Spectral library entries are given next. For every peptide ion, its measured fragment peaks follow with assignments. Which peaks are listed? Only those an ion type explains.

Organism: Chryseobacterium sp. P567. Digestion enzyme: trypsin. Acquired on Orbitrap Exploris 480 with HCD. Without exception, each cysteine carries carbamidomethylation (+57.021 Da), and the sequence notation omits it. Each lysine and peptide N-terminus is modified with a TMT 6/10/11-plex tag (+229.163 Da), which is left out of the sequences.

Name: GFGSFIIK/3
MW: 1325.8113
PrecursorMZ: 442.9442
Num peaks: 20
120.081 73 immonium F
230.170 18 whole tag
245.183 2 y2²⁺
287.191 3 b1
359.249 2 y1-NH3
376.276 95 y1
406.265 3 a2
434.260 6 b2
463.286 1 a3
489.360 100 y2
491.282 16 b3
550.318 22 a4
560.303 23 b4-H2O
578.313 71 b4
602.443 13 y3
697.387 47 a5
707.370 8 b5-H2O
725.381 53 b5
810.471 4 a6
838.464 8 b6
Certainty: 99%

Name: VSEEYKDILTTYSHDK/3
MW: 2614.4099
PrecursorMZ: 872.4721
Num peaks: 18
230.170 100 whole tag
301.243 4 a1
329.239 6 b1
376.276 54 y1
491.303 8 y2
628.362 6 y3
711.898 11 b8²⁺
715.392 9 y4
768.439 10 b9²⁺
818.963 5 b10²⁺
860.479 5 b11-H2O²⁺
866.471 10 p-H2O³⁺
878.454 6 y5
979.505 5 y6
1080.552 8 y7
1120.578 8 b15²⁺
1144.095 8 y15²⁺
1193.634 8 y8
Certainty: 90%

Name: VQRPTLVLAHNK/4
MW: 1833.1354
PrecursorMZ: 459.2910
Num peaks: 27
110.071 100 immonium H
112.087 2 immonium R-NH3
209.103 2 AH internal
230.170 38 whole tag
252.109 2 HN internal
301.243 2 a1
305.680 2 y3-NH3²⁺
307.203 5 b3²⁺
314.193 15 y3²⁺
329.239 4 b1
349.711 2 y4²⁺
376.276 25 y1
406.253 2 b5²⁺
455.036 3 p-NH3⁴⁺
455.285 3 p-NH3⁴⁺+i
457.300 2 b2
462.795 10 b6²⁺
473.292 6 y2-NH3
486.963 2 b11³⁺
490.319 48 y2
512.330 31 b7²⁺
568.872 42 b8²⁺
596.372 2 b3-NH3
604.390 47 b9²⁺
627.377 6 y3
698.415 4 y4
1023.651 4 b7
Certainty: 99%